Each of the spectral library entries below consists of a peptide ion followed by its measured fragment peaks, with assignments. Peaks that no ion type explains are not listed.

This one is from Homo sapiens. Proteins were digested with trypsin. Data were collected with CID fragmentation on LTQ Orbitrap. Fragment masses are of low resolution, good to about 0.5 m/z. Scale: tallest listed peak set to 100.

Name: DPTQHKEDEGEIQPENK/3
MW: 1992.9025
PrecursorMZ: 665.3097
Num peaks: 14
243.32 5 y2-H2O
261.32 37 y2
442.39 5 b4
476.14 10 b8^2+
487.44 11 y4
569.47 7 b10^2+
621.45 19 y16-H2O^3+ or y16-NH3^3+
624.97 8 b11-H2O^2+
627.37 100 y16^3+
635.39 21 y11-H2O^2+
857.48 6 y7
914.63 11 y8
1043.66 6 y9
1137.41 16 b10
Confidence: confident, 99%